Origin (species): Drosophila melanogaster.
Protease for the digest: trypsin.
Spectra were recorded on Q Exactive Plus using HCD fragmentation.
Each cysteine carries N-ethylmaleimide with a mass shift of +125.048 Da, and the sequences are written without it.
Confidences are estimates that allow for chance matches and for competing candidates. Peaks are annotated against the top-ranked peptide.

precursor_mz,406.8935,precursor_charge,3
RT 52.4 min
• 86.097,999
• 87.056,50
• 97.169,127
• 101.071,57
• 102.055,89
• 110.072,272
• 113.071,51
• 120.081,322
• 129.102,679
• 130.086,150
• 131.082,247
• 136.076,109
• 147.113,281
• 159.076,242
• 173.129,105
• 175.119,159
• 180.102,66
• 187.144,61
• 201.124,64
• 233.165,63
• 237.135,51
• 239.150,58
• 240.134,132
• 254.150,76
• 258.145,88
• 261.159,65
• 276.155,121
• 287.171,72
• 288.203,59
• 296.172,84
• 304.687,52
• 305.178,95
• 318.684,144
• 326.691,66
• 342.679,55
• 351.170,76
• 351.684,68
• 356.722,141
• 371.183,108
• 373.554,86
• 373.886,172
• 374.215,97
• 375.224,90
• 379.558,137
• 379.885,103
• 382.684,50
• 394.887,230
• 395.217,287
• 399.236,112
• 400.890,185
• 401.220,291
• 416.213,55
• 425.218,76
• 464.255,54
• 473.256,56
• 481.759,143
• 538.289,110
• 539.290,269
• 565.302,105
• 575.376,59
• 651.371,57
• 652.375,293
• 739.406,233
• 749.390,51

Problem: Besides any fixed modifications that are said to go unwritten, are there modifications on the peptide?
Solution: Yes. To report: oxidation on M8.

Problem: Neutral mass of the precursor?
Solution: The expression (m/z − 1.00728) × 3 evaluates to 1217.659 Da.

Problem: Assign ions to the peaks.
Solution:
mz,ion
86.097,Imm-L/I
101.071,a1
110.072,Imm-H
120.081,b2-H2O++
129.102,y1-H2O
130.086,y1-NH3
147.113,y1
239.150,b2-H2O
240.134,b2-NH3
287.171,y3-CH4SO
318.684,b5-H2O++
342.679,y6-H2O++
351.170,y3
351.684,y6++
400.890,precursor-H2O+++
401.220,precursor-NH3+++
416.213,y7-H2O++
425.218,y7++
464.255,y4
481.759,y8++
565.302,y5

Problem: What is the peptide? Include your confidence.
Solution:
- QKLFHTIM[Oxidation]GK	99%

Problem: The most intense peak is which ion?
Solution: That peak, m/z 86.097, is Imm-L/I: the immonium ion of leucine or isoleucine.